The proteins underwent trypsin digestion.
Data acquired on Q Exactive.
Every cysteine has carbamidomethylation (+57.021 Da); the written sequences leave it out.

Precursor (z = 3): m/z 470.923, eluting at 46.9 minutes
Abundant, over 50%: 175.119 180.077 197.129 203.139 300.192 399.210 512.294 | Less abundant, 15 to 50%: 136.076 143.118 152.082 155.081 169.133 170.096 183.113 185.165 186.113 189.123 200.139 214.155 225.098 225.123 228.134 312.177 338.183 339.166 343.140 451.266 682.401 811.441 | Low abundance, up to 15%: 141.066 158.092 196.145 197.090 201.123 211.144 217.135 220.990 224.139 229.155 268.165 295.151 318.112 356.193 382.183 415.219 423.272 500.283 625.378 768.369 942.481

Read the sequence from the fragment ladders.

Precursor record: m/z 470.923 | charge 3+ | neutral mass 1409.747 Da.

y ions read from the C-terminal end; the starting point is water plus a proton (19.018):
y1 175.119: +156.101 = R
y2 312.177: +137.058 = H
y3 399.210: +87.033 = S
y4 512.294: +113.084 = L/I
y5 625.378: +113.084 = L/I
y6 682.401: +57.023 = G
y7 811.441: +129.040 = E
y8 942.481: +131.040 = M
From the last y ion to the intact peptide (MH+): 468.27 = a stretch of undetermined residues

From these steps alone: [468.27]MEGLLSHR. L = Leu or Ile.

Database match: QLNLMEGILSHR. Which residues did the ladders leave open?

QLNL accounts for the 468.27 gap (calc. 468.270).
Its calculated mass is 1409.745 Da, and the precursor gives 1409.747.

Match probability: 0.99
Ions assigned:
175.12: y1 +R
312.18: y2 +H
399.21: y3 +S
512.29: y4 +L
625.38: y5 +I
682.40: y6 +G
811.44: y7 +E
942.48: y8 +M
356.19: b3 +QLN
158.09: y1-NH3
295.15: y2-NH3
382.18: y3-NH3
224.14: b2-H2O
225.12: b2-NH3
338.18: b3-H2O
339.17: b3-NH3
451.27: b4-H2O
768.37: b7-H2O
214.16: a2
183.11: int. LS-H2O
200.14: int. LN-CO
201.12: int. LS
225.10: int. SH
228.13: int. LN
318.11: int. MEG